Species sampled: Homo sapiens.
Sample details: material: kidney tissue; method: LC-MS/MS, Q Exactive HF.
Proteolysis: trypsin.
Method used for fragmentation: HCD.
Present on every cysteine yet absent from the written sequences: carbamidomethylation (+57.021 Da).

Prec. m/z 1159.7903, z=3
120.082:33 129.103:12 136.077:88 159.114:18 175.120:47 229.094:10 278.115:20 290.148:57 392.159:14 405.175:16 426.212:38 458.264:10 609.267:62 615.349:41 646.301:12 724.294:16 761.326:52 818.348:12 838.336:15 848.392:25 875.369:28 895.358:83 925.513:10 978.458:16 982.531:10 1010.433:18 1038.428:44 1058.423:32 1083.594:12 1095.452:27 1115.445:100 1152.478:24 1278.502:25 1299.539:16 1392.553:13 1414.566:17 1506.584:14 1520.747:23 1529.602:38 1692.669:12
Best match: [Acetyl]-RGGDGYDGGYGGFDDYGGYNNYGYGNDGFDDR
Estimated probability: 90%
Alternatives: -
Mods: acetylation on the N-terminus
Observed mass: 3476.349 Da
Residues the ladder does not order: R1-Y19, G28-F29
Assigned peaks: 120.082 = immonium F, 136.077 = immonium Y, 175.120 = y1+, 229.094 = int(NN), 278.115 = int(YN), 290.148 = y2+, 392.159 = int(YNN), 405.175 = y3+, 609.267 = y5+, 724.294 = y6+, 838.336 = y7+, 895.358 = y8+, 1058.423 = y9+, 1115.445 = y10+, 1278.502 = y11+, 1392.553 = y12+, 1506.584 = y13+